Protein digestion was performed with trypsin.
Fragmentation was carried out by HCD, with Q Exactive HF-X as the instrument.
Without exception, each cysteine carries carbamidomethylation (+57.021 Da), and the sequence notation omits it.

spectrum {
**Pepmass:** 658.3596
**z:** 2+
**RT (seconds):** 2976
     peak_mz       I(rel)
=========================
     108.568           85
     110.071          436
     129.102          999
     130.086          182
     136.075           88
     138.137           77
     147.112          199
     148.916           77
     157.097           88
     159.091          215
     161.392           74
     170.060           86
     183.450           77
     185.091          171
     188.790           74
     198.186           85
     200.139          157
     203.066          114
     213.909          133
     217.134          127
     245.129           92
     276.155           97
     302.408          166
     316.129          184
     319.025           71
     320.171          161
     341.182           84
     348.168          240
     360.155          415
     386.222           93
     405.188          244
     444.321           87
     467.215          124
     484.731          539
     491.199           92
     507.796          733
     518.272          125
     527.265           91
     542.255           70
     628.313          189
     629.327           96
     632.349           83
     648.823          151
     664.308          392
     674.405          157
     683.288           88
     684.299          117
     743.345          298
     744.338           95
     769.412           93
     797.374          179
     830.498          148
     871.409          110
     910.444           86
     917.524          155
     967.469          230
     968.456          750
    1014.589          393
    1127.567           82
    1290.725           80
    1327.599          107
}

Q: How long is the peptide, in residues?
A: Peptide length = 13 residues.

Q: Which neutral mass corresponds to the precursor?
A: That works out to 1314.705 Da: (m/z − 1.00728) × 2.

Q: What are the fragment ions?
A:
129.102: y1-H2O
130.086: y1-NH3
147.112: y1
203.066: b2
341.182: int(VPSG)
444.321: y4
507.796: y10++
674.405: y6
743.345: b8
830.498: y8
917.524: y9
1014.589: y10

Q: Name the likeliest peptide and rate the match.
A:
1. SDVPSGVTEVVVK 99%

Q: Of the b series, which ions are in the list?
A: b2 and b8.